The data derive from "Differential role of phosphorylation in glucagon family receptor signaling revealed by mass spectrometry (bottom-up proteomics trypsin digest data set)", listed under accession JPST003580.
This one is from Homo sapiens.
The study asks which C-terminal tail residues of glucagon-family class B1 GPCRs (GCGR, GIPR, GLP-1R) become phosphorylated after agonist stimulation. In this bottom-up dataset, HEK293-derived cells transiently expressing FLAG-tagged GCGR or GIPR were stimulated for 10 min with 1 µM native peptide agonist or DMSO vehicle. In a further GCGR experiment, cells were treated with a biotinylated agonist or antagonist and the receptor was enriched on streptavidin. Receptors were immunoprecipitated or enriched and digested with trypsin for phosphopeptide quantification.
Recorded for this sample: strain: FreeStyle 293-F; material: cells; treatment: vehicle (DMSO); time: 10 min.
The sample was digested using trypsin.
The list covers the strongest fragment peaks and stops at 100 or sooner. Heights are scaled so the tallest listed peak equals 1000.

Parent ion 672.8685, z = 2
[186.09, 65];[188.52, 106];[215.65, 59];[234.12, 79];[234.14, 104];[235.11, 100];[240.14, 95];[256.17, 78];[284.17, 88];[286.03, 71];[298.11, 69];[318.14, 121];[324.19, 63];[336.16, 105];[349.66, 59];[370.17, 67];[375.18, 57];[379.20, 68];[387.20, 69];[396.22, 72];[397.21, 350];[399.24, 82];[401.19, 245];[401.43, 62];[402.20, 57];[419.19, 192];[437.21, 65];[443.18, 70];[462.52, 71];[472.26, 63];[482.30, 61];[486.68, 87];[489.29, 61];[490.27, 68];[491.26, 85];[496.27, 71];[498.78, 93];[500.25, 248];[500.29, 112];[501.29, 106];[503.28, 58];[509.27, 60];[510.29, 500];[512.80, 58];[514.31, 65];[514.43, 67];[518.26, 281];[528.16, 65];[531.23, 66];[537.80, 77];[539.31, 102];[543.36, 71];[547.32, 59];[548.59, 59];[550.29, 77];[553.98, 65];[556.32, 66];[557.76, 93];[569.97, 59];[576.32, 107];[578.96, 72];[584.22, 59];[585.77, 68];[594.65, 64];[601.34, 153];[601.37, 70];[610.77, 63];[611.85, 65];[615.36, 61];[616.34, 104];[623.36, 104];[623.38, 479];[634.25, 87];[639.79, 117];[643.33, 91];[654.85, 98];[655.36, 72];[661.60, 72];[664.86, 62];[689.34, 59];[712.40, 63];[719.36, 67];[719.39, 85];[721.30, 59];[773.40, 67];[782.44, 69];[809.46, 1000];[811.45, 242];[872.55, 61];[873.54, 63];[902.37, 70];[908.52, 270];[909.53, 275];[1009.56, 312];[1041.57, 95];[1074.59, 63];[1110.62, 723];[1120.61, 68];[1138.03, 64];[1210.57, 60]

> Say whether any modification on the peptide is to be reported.
Nope.

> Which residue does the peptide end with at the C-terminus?
K (lysine).

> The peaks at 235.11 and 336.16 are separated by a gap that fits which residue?
The gap equals 101.05 and corresponds to threonine (T), which has a residue mass of 101.05.

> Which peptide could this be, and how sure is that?
SFTTVWLIYSK (confidence 0.99)

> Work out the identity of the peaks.
| m/z | ion |
|---|---|
| 234.14 | y2 |
| 397.21 | y3 |
| 510.29 | y4 |
| 623.38 | y5 |
| 809.46 | y6 |
| 908.52 | y7 |
| 1009.56 | y8 |
| 1110.62 | y9 |
| 235.11 | b2 |
| 336.16 | b3 |
| 379.20 | y3-H2O |
| 396.22 | y6-H2O++ |
| 318.14 | b3-H2O |
| 419.19 | b4-H2O |
| 518.26 | b5-H2O |
| 387.20 | int(TVW) |
| 399.24 | int(VWL) |
| 576.32 | int(WLIY) |
| 909.53 | y7 isotope |

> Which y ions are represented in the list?
y2, y3, y4, y5, y6, y7, y8 and y9.

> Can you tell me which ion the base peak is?
For m/z 809.46, the assignment is y6: the last 6 residues (WLIYSK), charge 1+.

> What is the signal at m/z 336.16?
That peak, m/z 336.16, is b3: the first 3 residues (SFT), charge 1+.